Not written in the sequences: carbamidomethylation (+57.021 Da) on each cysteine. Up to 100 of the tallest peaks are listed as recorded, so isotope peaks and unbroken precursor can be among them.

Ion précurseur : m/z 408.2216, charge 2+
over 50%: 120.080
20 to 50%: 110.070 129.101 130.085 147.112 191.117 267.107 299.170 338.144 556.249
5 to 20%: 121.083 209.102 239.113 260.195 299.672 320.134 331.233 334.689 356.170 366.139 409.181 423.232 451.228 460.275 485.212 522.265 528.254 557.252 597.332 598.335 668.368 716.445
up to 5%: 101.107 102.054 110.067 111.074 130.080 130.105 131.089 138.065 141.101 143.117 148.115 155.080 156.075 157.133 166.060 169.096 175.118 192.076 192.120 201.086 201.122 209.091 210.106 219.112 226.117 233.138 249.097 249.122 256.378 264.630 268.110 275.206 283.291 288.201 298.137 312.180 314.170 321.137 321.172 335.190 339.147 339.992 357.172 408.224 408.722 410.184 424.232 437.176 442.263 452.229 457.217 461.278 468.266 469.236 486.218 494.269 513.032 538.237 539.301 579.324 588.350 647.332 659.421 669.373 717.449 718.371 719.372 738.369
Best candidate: FAHEAIK
Probability correct: 99%
Formula: C38H58N10O10; Theoretical neutral mass: 814.4337 Da; Precursor error: -6.2 ppm; Share of listed intensity explained: 85%; Cleavages seen: 6 of 6; From protein: Polyribonucleotide nucleotidyltransferase (pnp, A5FJZ1); Residues: 209-215; Species: Flavobacterium johnsoniae; Neutral mass: 814.429 Da; Residues the ladder does not order: none
Marked peaks:
  101.107 imm(K)
  102.054 imm(E)
  110.070 imm(H)
  111.074 imm(H) isotope
  120.080 imm(F)
  121.083 imm(F) isotope
  129.101 y1-H2O+
  130.085 y1-NH3+
  130.105 y1-H2O+ isotope
  131.089 y1-NH3+ isotope
  147.112 y1+
  148.115 y1+ isotope
  191.117 a2+
  192.120 a2+ isotope
  201.086 internal-EA
  209.102 internal-AH
  210.106 internal-AH isotope
  219.112 b2+
  239.113 internal-HE-CO
  249.097 internal-HE-H2O
  260.195 y2+
  267.107 internal-HE
  268.110 internal-HE isotope
  299.170 y5++
  299.672 y5++ isotope
  314.170 internal-EAI
  320.134 internal-AHE-H2O
  321.137 internal-AHE-H2O isotope
  331.233 y3+
  334.689 y6++
  335.190 y6++ isotope
  338.144 internal-AHE
  339.147 internal-AHE isotope
  356.170 b3+
  357.172 b3+ isotope
  408.224 prec++
  408.722 prec++ isotope
  409.181 internal-AHEA
  410.184 internal-AHEA isotope
  442.263 y4-H2O+
  451.228 internal-HEAI
  452.229 internal-HEAI isotope
  457.217 a4+
  460.275 y4+
  461.278 y4+ isotope
  485.212 b4+
  486.218 b4+ isotope
  528.254 a5+
  538.237 b5-H2O+
  556.249 b5+
  557.252 b5+ isotope
  579.324 y5-H2O+
  597.332 y5+
  598.335 y5+ isotope
  668.368 y6+
  669.373 y6+ isotope

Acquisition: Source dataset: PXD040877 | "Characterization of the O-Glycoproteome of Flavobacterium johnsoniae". Sample from Flavobacterium johnsoniae UW101. The study characterises the O-glycoproteome of the gliding Bacteroidota bacterium Flavobacterium johnsoniae, identifying glycosylation sites and the major glycan structure. Cells were fractionated into membrane (cell envelope), soluble and culture fluid fractions. Each fraction was separated by SDS-PAGE into 12 bands and analysed. The sample: strain: UW101; material: soluble fraction; extract: SDS-PAGE gel bands, trypsin digest. The peptides come from proteins digested with trypsin. Mass spectrometer used: Orbitrap Fusion Lumos.